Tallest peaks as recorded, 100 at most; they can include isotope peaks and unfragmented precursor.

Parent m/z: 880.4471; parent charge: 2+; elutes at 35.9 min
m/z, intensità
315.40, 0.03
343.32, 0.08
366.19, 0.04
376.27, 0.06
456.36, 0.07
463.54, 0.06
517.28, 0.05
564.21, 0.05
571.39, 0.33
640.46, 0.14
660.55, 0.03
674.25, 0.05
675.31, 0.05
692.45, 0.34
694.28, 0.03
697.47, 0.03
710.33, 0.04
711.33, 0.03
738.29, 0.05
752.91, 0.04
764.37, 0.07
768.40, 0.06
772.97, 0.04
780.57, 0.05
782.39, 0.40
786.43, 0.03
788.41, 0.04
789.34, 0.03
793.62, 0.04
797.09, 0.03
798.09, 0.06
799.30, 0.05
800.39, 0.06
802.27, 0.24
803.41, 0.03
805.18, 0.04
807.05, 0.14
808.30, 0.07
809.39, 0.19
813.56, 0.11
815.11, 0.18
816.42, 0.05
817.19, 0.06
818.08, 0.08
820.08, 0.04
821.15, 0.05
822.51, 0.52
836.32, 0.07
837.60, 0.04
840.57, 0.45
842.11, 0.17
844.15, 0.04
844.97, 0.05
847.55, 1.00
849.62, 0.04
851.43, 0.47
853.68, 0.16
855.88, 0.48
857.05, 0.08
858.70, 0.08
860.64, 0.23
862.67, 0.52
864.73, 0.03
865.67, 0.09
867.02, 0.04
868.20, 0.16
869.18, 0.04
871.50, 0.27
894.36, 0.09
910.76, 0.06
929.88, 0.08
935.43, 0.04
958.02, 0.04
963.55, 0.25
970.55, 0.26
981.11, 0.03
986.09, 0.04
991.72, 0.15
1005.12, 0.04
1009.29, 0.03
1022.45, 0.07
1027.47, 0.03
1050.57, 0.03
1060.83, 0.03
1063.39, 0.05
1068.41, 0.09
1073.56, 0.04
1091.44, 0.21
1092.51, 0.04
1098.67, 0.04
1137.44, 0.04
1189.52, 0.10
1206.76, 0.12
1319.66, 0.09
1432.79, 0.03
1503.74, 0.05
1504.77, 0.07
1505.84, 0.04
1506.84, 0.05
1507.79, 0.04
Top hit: [TMT6plex]-LLDS[Phospho]QSDQTSK[TMT6plex] (confidence 99%)
Formula: C65[13C]8H125N16[15N]2O29P; Calculated mass: 1758.8807 Da; Share of listed intensity explained: 24%; Bond coverage: 7 of 10; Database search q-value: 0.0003; Taxon: Homo sapiens
Marked peaks: y4+ at 692.45; b3+ at 571.39; parent-H2O++ at 871.50; b7-H3PO4+ at 970.55; y8-H3PO4+ at 1091.44; b4-H3PO4+ at 640.46; y9-H3PO4+ at 1206.76; y8+ at 1189.52; b7+ at 1068.41; y6+ at 894.36; y10-H3PO4+ at 1319.66; b1+ at 343.32; y7+ at 1022.45; b2+ at 456.36; b5-H3PO4+ at 768.40; y1+ at 376.27; y4-NH3+ at 675.31; b4+ at 738.29; a4+ at 710.33; b8-H3PO4+ at 1098.67; b6-H2O+ at 935.43; y8-H3PO4+ 13C at 1092.51; a1+ at 315.40; b7-H2O+ at 1050.57

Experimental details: Sample species: Homo sapiens. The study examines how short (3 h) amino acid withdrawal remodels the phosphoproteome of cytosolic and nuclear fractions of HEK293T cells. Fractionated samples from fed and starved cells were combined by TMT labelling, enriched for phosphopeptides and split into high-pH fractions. Sample conditions: strain: HEK293T; material: cells; extract: phosphopeptide enrichment (Fe-NTA); fraction: 5. Enzymatic digestion was performed using trypsin. Data were collected with CID fragmentation on Orbitrap Fusion Lumos. Low-resolution MS/MS; allow 0.5 m/z on fragment masses.